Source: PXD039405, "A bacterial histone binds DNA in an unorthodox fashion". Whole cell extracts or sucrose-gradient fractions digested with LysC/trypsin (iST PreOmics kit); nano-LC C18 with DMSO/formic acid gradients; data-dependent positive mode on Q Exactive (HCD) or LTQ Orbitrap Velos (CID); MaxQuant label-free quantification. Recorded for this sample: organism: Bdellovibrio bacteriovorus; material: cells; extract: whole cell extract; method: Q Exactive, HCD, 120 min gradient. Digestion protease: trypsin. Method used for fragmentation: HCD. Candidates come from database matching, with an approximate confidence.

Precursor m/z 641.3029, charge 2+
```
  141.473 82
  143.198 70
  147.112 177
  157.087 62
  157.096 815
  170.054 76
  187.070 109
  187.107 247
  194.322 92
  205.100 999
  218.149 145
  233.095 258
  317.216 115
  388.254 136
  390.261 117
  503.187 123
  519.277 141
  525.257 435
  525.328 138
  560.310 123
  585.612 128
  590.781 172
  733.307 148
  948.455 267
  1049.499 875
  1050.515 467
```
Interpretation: TMTDK[+58.0055]QSDVAK, 70%
Precursor neutral mass: 1280.591 Da
Explained peaks: 147.11 [y1] | 205.10 [a2] | 218.15 [y2] | 233.10 [b2] | 317.22 [y3] | 519.28 [y5] | 525.26 [y9++] | 590.78 [y10++] | 948.46 [y8] | 1049.50 [y9]